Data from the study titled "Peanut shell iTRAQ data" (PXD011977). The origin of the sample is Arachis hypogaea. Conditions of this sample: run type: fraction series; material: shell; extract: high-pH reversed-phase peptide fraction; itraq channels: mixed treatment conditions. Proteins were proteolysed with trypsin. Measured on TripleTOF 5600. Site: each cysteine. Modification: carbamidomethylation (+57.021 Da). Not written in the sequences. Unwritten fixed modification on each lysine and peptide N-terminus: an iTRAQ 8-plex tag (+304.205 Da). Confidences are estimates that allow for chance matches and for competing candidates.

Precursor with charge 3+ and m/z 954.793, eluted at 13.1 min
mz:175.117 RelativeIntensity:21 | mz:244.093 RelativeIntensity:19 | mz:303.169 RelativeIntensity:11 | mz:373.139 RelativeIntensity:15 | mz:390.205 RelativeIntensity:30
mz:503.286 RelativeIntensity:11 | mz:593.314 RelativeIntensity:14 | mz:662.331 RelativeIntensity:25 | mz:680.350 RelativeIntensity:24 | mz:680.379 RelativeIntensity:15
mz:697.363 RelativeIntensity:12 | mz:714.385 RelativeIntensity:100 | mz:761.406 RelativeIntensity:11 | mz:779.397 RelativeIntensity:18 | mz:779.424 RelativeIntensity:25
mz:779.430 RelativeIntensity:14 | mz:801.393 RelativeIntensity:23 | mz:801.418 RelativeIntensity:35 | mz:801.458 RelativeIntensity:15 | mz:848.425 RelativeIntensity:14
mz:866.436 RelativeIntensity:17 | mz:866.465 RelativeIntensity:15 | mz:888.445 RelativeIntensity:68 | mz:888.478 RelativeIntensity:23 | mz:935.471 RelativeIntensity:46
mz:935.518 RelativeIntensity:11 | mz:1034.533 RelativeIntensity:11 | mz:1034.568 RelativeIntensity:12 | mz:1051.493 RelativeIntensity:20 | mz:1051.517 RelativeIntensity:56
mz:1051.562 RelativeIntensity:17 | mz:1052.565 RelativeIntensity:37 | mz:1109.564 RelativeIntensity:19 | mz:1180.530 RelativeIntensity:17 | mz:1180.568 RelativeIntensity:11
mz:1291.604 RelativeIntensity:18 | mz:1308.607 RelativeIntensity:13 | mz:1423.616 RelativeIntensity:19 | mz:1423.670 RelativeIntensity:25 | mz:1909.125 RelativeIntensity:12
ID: SNSSVSSVGSSGVDQEYSSPNLSQR
Match confidence: 0.99
Calculated monoisotopic mass: 2861.3582 Da | Backbone bonds with an ion: 16 of 24 | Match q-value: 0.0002 | From protein: GB1/RHD3-type G domain-containing protein (Ahy_A04g020901, A0A445DIT1)
Marked peaks: 175.117 = y(1)+ +R; 390.205 = y(3)+ +SQ; 503.286 = y(4)+ +L; 714.385 = y(6)+ +PN; 801.418 = y(7)+ +S; 888.445 = y(8)+ +S; 1051.517 = y(9)+ +Y; 1180.568 = y(10)+ +E; 1308.607 = y(11)+ +Q; 1423.670 = y(12)+ +D; 593.314 = b(3)+ +SNS; 680.350 = b(4)+ +S; 779.424 = b(5)+ +V; 866.465 = b(6)+ +S; 1052.565 = b(8)+ +SV; 1109.564 = b(9)+ +G; 697.363 = y(6)-NH3+; 1291.604 = y(11)-NH3+; 662.331 = b(4)-H2O+; 761.406 = b(5)-H2O+; 848.425 = b(6)-H2O+; 935.471 = b(7)-H2O+; 1034.533 = b(8)-H2O+; 244.093 = int(DQ)